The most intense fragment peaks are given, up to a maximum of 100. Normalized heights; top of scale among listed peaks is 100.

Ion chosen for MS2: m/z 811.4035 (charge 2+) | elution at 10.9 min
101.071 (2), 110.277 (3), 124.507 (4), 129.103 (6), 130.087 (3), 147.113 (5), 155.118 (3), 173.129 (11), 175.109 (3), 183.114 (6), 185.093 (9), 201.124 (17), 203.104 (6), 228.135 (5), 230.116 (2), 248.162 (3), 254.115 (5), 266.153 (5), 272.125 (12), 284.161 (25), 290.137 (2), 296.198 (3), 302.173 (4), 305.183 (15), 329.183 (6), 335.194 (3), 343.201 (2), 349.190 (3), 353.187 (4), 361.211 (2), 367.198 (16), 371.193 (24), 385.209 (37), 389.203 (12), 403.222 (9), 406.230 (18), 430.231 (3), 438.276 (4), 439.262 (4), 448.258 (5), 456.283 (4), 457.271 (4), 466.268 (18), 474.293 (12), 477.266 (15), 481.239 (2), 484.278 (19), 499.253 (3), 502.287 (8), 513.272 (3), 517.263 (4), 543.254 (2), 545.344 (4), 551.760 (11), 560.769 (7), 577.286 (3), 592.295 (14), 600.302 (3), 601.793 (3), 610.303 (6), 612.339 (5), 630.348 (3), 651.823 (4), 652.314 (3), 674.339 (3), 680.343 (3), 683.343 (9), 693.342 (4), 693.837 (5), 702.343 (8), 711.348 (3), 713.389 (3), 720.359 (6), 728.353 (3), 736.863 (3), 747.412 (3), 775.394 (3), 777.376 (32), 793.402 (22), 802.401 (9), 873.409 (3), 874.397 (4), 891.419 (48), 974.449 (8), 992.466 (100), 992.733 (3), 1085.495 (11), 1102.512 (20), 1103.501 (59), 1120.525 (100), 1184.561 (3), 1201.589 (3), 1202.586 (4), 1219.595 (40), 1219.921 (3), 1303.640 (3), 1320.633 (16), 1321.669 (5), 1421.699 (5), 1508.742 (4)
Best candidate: ISTTVQTNGQDATGTK [0.90]
Chemical formula: C65H112N20O28
Calculated monoisotopic mass: 1620.7955 Da
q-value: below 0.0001
Taxon: Methanococcus maripaludis
Peak annotations: 992.47 -> y10, 1120.53 -> y11, 1103.50 -> y11-NH3, 891.42 -> y9, 1219.60 -> y12, 385.21 -> b4-H2O, 777.38 -> y8, 284.16 -> b3-H2O, 1102.51 -> y11-H2O, 484.28 -> b5-H2O, 406.23 -> y4, 201.12 -> b2, 1320.63 -> y13, 477.27 -> y5, 305.18 -> y3, 592.30 -> y6, 389.20 -> y4-NH3, 272.13 -> internal STT-H2O, 474.29 -> a5, 551.76 -> y11-H2O++, 173.13 -> a2, 403.22 -> b4, 802.40 -> parent-H2O++, 185.09 -> internal TT-H2O, 702.34 -> y7-H2O, 502.29 -> b5, 974.45 -> y10-H2O, 560.77 -> y11++, 610.30 -> y12++, 129.10 -> y1-H2O, 720.36 -> y7, 183.11 -> b2-H2O, 329.18 -> internal TVQ, 203.10 -> internal TT, 1421.70 -> y14, 147.11 -> y1, 228.14 -> internal VQ, 612.34 -> b6-H2O, 651.82 -> y13-H2O++, 874.40 -> y9-NH3, 1202.59 -> y12-H2O 13C, 302.17 -> b3, 175.11 -> internal TT-CO, 1201.59 -> y12-H2O, 873.41 -> y9-H2O, 130.09 -> y1-NH3, 630.35 -> b6, 430.23 -> internal TTVQ, 248.16 -> y2, 601.79 -> y12-NH3++, 713.39 -> b7-H2O, 652.31 -> y13-NH3++, 711.35 -> y14++, 101.07 -> imm Q, 290.14 -> internal STT, 230.12 -> internal QT

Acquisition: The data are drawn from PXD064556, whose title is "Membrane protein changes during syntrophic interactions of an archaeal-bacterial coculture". The study's record names Nitratidesulfovibrio vulgaris str. Hildenborough and Methanococcus maripaludis S2. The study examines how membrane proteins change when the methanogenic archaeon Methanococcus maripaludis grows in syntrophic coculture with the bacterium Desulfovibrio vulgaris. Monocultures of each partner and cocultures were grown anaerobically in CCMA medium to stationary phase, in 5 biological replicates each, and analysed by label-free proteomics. Recorded for this sample: treatment: monoculture; material: whole cells; medium: CCMA medium, anaerobic, 37 °C; time: stationary phase. Digestion of the proteins employed trypsin. Peptides were fragmented with HCD and the spectra were recorded on Orbitrap Exploris 480.